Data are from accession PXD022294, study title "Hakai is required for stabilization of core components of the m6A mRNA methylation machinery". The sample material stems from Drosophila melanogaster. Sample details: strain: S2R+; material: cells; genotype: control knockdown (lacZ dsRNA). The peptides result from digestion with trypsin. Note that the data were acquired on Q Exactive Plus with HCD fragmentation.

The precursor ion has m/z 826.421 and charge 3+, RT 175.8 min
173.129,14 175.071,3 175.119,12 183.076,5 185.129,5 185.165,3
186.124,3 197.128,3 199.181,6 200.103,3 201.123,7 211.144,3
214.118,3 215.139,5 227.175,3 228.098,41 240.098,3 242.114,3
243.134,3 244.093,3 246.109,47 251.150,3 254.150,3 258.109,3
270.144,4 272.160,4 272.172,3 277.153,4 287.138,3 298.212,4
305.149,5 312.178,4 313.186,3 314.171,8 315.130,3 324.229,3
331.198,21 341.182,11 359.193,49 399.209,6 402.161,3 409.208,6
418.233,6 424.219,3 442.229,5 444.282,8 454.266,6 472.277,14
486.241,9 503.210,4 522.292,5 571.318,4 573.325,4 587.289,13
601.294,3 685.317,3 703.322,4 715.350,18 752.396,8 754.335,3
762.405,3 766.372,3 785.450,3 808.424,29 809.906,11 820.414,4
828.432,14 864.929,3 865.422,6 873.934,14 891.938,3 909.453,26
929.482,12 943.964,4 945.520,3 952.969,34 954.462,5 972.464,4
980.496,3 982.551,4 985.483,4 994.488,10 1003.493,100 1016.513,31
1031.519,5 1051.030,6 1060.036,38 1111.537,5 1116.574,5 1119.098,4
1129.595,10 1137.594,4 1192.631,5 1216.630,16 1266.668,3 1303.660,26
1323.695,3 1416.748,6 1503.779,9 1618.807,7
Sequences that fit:
1. SSALITSAQDSLSSLSTLQTSSHR | confident
Modified residues: none; Monoisotopic mass: 2476.2405 Da; Intensity explained: 78%; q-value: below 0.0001; Source protein: Ubiquitin carboxyl-terminal hydrolase 32 (Usp32, M9PD06); Organism: Drosophila melanogaster; Order taken from the database: none
Fragment assignments: 173.129 [int. SL-CO] | 175.071 [b2] | 175.119 [y1] | 185.129 [int. AL] | 197.128 [int. IT-H2O] | 199.181 [int. LI-CO] | 200.103 [int. AQ] | 201.123 [int. SL] | 215.139 [int. IT] | 227.175 [int. LI] | 228.098 [b3-H2O] | 244.093 [int. QD] | 246.109 [b3] | 254.150 [int. SAL-H2O] | 272.160 [int. SAL] | 298.212 [int. ALI] | 312.178 [y2] | 315.130 [int. AQD] | 331.198 [a4] | 341.182 [b4-H2O] | 359.193 [b4] | 399.209 [y3] | 402.161 [int. SAQD] | 444.282 [a5] | 454.266 [b5-H2O] | 472.277 [b5] | 486.241 [y4] | 573.325 [b6] | 587.289 [y5] | 715.350 [y6] | 752.396 [y14 2+] | 809.906 [y15 2+] | 820.414 [precursor-H2O 3+] | 828.432 [y7] | 864.929 [y16-H2O 2+] | 865.422 [y16-NH3 2+] | 873.934 [y16 2+] | 909.453 [y17 2+] | 929.482 [y8] | 943.964 [y18-H2O 2+] | 952.969 [y18 2+] | 994.488 [y19-H2O 2+] | 1003.493 [y19 2+] | 1016.513 [y9] | 1051.030 [y20-H2O 2+] | 1060.036 [y20 2+] | 1116.574 [y21 2+] | 1129.595 [y10] | 1216.630 [y11] | 1303.660 [y12] | 1416.748 [y13] | 1503.779 [y14] | 1618.807 [y15]